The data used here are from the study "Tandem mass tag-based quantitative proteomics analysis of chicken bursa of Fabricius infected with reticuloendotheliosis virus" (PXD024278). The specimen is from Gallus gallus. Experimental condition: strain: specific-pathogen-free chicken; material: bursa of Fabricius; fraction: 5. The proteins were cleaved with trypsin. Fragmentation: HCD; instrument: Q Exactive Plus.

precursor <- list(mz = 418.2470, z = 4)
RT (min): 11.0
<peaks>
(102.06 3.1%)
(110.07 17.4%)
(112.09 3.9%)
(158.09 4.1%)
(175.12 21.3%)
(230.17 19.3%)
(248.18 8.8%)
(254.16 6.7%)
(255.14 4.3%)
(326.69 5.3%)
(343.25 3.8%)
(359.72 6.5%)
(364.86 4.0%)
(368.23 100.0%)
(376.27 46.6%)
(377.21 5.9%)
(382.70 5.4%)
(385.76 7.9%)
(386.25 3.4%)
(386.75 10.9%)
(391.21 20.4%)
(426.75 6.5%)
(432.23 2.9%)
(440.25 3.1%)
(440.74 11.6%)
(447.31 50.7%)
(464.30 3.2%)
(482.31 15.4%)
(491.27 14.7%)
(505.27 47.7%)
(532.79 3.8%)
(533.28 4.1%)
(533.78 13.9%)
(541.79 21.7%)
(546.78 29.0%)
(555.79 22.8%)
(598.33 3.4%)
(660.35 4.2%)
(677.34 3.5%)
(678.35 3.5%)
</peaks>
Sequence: [+229.1629]-ERHEVETLAK[+229.1629] (99%)
PTMs: a TMT 6/10/11-plex tag on the N-terminus and a TMT 6/10/11-plex tag on K10; Precursor error: +1.5 ppm; Intensity explained: 50%; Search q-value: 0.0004; Organism: Gallus gallus; Residues the ladder does not order: E1-H3
Identified fragments: immonium E = 102.06 | immonium H = 110.07 | immonium R-NH3 = 112.09 | tag ion = 230.17 | b3²⁺ = 326.69 | y1 = 376.27 | b4-NH3²⁺ = 382.70 | b4²⁺ = 391.21 | b9³⁺ = 432.23 | b5²⁺ = 440.74 | y2 = 447.31 | b6²⁺ = 505.27 | b7-H2O²⁺ = 546.78 | b7²⁺ = 555.79